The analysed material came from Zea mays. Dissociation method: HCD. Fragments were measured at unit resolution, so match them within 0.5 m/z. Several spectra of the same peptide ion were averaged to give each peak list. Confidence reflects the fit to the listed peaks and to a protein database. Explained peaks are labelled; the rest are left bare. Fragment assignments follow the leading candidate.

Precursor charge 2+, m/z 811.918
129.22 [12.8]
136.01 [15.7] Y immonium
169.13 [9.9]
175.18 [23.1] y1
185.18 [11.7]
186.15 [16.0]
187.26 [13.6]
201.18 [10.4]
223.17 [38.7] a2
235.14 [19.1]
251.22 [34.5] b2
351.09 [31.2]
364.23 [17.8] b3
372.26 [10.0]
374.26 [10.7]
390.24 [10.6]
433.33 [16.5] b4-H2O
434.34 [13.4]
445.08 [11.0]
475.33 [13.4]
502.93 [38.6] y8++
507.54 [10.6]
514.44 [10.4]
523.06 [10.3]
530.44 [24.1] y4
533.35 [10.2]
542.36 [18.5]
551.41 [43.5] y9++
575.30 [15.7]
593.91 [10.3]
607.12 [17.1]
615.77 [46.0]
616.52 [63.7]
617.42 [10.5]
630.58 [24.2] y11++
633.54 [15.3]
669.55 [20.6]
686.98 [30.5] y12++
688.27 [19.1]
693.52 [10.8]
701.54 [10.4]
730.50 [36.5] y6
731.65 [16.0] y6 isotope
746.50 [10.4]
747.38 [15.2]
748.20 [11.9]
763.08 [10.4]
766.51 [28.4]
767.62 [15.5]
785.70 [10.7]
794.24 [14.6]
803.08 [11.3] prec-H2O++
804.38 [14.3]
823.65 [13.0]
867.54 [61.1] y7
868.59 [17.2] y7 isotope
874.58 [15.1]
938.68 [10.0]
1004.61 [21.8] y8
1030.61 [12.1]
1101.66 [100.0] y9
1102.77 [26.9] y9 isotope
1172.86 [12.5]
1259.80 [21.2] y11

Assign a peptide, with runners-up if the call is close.
SYLSAPHHAELIER
Match probability: 99%

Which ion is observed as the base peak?
The peak at m/z 1101.66 comes from y9, that is, the last 9 residues (PHHAELIER), charge 1+.

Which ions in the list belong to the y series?
y1, y4, y6, y7, y8, y9, y11 and y12.

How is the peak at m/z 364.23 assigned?
The peak at m/z 364.23 belongs to b3, i.e. the first 3 residues (SYL), charge 1+.

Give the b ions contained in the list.
b2 and b3.